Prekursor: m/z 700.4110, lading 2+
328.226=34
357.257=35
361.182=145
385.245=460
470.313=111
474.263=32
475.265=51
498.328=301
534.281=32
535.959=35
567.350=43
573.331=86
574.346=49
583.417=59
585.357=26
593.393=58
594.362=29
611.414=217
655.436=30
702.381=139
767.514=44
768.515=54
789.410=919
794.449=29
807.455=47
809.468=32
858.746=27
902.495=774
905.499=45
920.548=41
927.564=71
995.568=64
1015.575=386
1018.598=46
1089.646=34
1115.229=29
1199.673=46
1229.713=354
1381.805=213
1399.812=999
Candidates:
- GLK[hydroxyisobutyryl]LISEVIGER, 0.90
Modifications: hydroxyisobutyrylation on K3
Theoretical neutral mass: 1398.8082 Da
Cleavages seen: 8 of 11
Protein: Glycerol-3-phosphate dehydrogenase [NAD(+)], cytoplasmic (Gpd1, P13707)
Residues: 128-139
Measured neutral mass: 1398.807 Da
Cleavage: one end was not made by the enzyme
Annotated peaks:
* 361.182 = y3+
* 474.263 = y4+
* 573.331 = y5+
* 702.381 = y6+
* 789.410 = y7+
* 902.495 = y8+
* 1015.575 = y9+
* 1229.713 = y10+
* 385.245 = b3+
* 498.328 = b4+
* 611.414 = b5+
* 593.393 = b5-H2O+
* 809.468 = b7-H2O+
* 583.417 = a5+
* 1399.812 = prec+
* 328.226 = internal LK[hydroxyisobutyryl]

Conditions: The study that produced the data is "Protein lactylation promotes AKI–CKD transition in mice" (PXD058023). The origin of the sample is Mus musculus. The sample: material: kidney. Digestion was done with trypsin. Instrument for these spectra: timsTOF Pro. Where isotope peaks gave a fragment's charge, it was converted to its singly charged m/z.